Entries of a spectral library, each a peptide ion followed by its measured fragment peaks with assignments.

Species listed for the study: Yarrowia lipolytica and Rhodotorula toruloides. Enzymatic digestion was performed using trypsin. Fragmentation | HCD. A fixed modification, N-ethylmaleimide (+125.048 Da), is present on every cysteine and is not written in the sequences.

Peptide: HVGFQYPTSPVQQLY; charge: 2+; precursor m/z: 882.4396
{130.915, 7.9}
{136.074, 10.8} = Y immonium
{148.607, 7.4}
{169.132, 8.3} = int. PV-CO
{178.319, 37.1}
{182.080, 18.3} = y1+
{197.128, 14.2} = int. PV
{209.140, 11.0} = a2+
{240.094, 12.6}
{257.123, 30.1} = int. QQ
{295.166, 15.2} = y2+
{325.185, 35.9} = int. PVQ
{369.698, 8.6}
{405.210, 13.8} = y3-H2O+
{453.245, 22.4} = int. PVQQ
{491.230, 20.2}
{533.270, 17.1} = y4-H2O+
{552.593, 9.8}
{569.283, 28.5} = b5+
{607.300, 12.6} = b11++
{704.346, 20.5} = a6+
{726.364, 11.8} = b13-H2O++
{732.345, 100.0} = b6+
{735.361, 41.4} = b13++
{747.401, 12.1} = y6+
{759.888, 12.3}
{791.903, 23.3} = b14++
{901.444, 10.5}
{930.437, 18.0} = b8+
{999.470, 41.8} = b9-H2O+
{1017.475, 89.4} = b9+
{1032.545, 14.0} = y9+
{1185.593, 20.1}
{1195.567, 13.2}
{1213.597, 86.6} = b11+
{1341.654, 52.3} = b12+
{1469.726, 41.7} = b13+
P(correct): 99%

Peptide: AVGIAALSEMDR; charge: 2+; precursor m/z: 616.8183
{110.071, 4.4}
{120.080, 5.0}
{136.075, 6.1}
{143.106, 2.6}
{143.117, 39.9} = a2+
{147.112, 2.8}
{171.112, 19.6} = b2+
{175.118, 10.9} = y1+
{178.312, 3.2}
{183.148, 3.0}
{228.134, 27.5} = b3+
{233.128, 13.8}
{242.149, 7.6} = int. GIA
{246.156, 2.7}
{261.123, 16.0}
{285.157, 3.5}
{299.170, 4.1}
{313.119, 5.6}
{313.186, 6.2} = int. GIAA
{313.224, 21.7} = a4+
{332.160, 32.7}
{341.217, 9.7} = b4+
{356.192, 4.7}
{367.235, 3.1}
{384.264, 3.0} = a5+
{403.235, 9.4}
{412.255, 5.0} = b5+
{421.188, 4.0} = y3+
{429.178, 7.5}
{431.229, 17.8}
{446.204, 4.9}
{454.711, 3.2}
{455.300, 3.8} = a6+
{474.271, 4.4}
{483.293, 6.0} = b6+
{500.216, 8.8}
{502.265, 14.6}
{517.242, 13.4}
{519.259, 4.2}
{528.239, 4.9}
{540.707, 4.5}
{545.271, 3.3}
{550.229, 7.8} = y4+
{556.236, 3.4}
{567.784, 3.3}
{571.286, 8.0}
{586.286, 4.1}
{588.315, 6.3}
{598.310, 6.4}
{599.284, 35.0}
{601.294, 3.1}
{607.281, 4.7}
{607.815, 6.6} = prec-H2O++
{637.262, 29.6} = y5+
{750.347, 30.1} = y6+
{782.343, 3.0}
{811.363, 4.7}
{821.383, 45.9} = y7+
{829.364, 2.7}
{892.420, 100.0} = y8+
{900.441, 2.7}
{971.474, 3.5}
{1005.510, 6.4} = y9+
{1062.525, 55.6} = y10+
P(correct): 99%

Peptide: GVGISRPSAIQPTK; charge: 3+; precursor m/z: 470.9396
{120.080, 3.6}
{129.101, 38.4} = a2+
{130.086, 2.3} = y1-NH3+
{136.075, 2.5}
{143.117, 2.3}
{147.112, 2.6} = y1+
{157.096, 5.5} = b2+
{167.652, 1.7}
{175.118, 2.8}
{178.324, 3.9}
{196.033, 1.7}
{202.302, 2.0}
{239.600, 1.6}
{248.158, 2.7} = y2+
{256.438, 1.9}
{345.213, 10.8} = y3+
{410.770, 2.4}
{464.933, 7.0} = prec-H2O+++
{542.809, 16.8} = y10++
{599.348, 5.6} = y11++
{619.346, 2.7} = y12-NH3++
{627.861, 100.0} = y12++
{782.455, 5.3}
{841.465, 2.3} = y8+
{910.510, 18.1}
P(correct): 99%

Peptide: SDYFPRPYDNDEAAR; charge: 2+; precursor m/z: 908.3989
{115.086, 1.2}
{116.160, 1.2}
{133.954, 1.3}
{136.074, 7.2} = Y immonium
{137.999, 1.3}
{143.238, 1.5}
{158.092, 2.5} = y1-NH3+
{175.118, 7.8} = y1+
{178.325, 5.4}
{198.187, 1.6}
{229.128, 2.2} = y2-NH3+
{263.182, 1.5}
{317.191, 5.6} = y3+
{366.129, 4.8} = b3+
{374.671, 1.7}
{446.234, 16.4} = y4+
{501.229, 3.1}
{501.338, 1.6}
{615.311, 3.1}
{643.788, 4.2} = y11-NH3++
{652.304, 4.4} = y11++
{658.287, 2.0}
{675.304, 14.1} = y6+
{694.393, 3.6}
{717.332, 2.1} = y12-NH3++
{762.383, 2.0}
{766.354, 4.3} = b6+
{807.370, 100.0} = y13++
{807.544, 3.0}
{808.390, 3.2}
{890.461, 2.7}
{891.433, 2.6}
{893.400, 2.4}
{899.399, 6.4} = prec-H2O++
{899.885, 7.5} = prec-NH3++
{939.434, 2.6}
{1050.444, 9.3} = y9+
{1141.492, 13.8} = b9+
{1168.513, 2.5}
{1286.573, 9.0} = y11-NH3+
{1370.564, 13.3} = b11+
{1499.606, 5.9} = b12+
{1641.671, 3.8} = b14+
{1759.091, 2.0}
P(correct): 99%

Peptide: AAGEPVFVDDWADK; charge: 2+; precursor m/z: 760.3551
{115.086, 5.3} = a2+
{120.080, 1.6} = F immonium
{129.101, 2.0} = y1-H2O+
{132.392, 2.8}
{132.404, 1.5}
{143.081, 8.4} = b2+
{147.112, 2.6} = y1+
{155.081, 1.4}
{159.075, 2.1} = int. GE-CO
{159.090, 1.5} = W immonium
{169.133, 11.9} = int. PV-CO
{170.044, 1.8}
{178.314, 3.6}
{187.070, 18.7} = int. GE
{197.127, 8.3} = int. PV
{200.102, 16.7} = b3+
{201.086, 1.7}
{217.081, 4.8}
{227.102, 2.3} = int. EP
{245.076, 4.1}
{258.108, 6.8} = int. AGE
{262.139, 5.2} = y2+
{266.113, 1.7} = int. GEP-H2O
{284.123, 3.1} = int. GEP
{286.104, 1.6}
{287.098, 1.7}
{301.150, 13.2} = a4+
{329.145, 16.0} = b4+
{333.178, 2.4} = y3+
{344.196, 4.2} = int. PVF
{375.225, 2.4}
{383.192, 2.0} = int. GEPV
{426.197, 1.9} = b5+
{443.265, 1.5} = int. PVFV
{519.255, 5.2} = y4+
{525.264, 2.5} = b6+
{558.289, 1.4} = int. PVFVD
{575.300, 2.3}
{596.287, 43.3} = y10++
{634.284, 5.4} = y5+
{673.318, 3.1} = int. PVFVDD
{690.331, 6.1}
{729.825, 1.8}
{734.318, 1.5}
{749.310, 11.4} = y6+
{751.341, 2.5}
{848.377, 13.4} = y7+
{849.367, 1.5}
{876.409, 7.8}
{905.450, 2.1}
{930.419, 1.6}
{976.541, 3.8}
{989.492, 2.8}
{995.446, 41.9} = y8+
{1045.461, 3.0}
{1089.617, 1.4}
{1094.514, 10.3} = y9+
{1104.525, 2.3}
{1161.534, 2.7}
{1173.559, 1.8} = y10-H2O+
{1191.566, 100.0} = y10+
{1218.553, 2.6}
{1275.582, 6.8}
{1377.629, 5.9} = y12+
P(correct): 99%